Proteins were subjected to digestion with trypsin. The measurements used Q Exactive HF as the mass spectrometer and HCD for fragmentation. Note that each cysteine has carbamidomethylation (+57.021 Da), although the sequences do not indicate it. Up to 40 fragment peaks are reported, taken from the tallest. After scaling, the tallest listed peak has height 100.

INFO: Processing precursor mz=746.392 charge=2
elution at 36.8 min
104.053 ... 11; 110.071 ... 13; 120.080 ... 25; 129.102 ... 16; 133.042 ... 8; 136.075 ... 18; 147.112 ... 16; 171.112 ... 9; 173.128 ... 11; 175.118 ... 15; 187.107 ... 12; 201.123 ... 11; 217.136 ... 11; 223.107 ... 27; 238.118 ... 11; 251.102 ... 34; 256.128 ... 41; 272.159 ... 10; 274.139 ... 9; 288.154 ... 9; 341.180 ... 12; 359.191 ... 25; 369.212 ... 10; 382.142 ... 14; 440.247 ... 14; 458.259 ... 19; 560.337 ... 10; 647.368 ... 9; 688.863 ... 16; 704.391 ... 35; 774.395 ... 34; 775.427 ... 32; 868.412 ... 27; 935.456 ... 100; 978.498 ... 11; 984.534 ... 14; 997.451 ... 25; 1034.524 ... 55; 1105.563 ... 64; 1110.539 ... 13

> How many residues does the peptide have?
It has 16 residues.

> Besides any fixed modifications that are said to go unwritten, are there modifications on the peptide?
No, nothing to report.

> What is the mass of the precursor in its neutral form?
That works out to 1490.769 Da: (m/z − 1.00728) × 2.

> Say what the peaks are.
147.112	y1 +K
560.337	y6
647.368	y7 +S
704.391	y8 +G
775.427	y9 +A
935.456	y10 +C
1034.524	y11 +V
1105.563	y12 +A
187.107	b2 +VS
274.139	b3 +S
458.259	b5 +IA
129.102	y1-H2O
256.128	b3-H2O
369.212	b4-H2O
440.247	b5-H2O
171.112	internal AV
173.128	internal SI-CO
201.123	internal SI
272.159	internal SIA
288.154	internal SSI
359.191	internal SSIA
133.042	immonium C(cam)

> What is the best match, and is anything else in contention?
VSSIAVCAGSGGSVLK - confident

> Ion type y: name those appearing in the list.
y1, y6, y7, y8, y9, y10, y11 and y12.

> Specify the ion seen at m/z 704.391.
The peak at m/z 704.391 belongs to y8, i.e. the last 8 residues (GSGGSVLK), charge 1+.

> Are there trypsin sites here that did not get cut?
None present.

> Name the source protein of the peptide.
NIF3-like protein 1 (LOC116290633, A0A6P8HLQ2, Actinia tenebrosa), residues 299 to 314.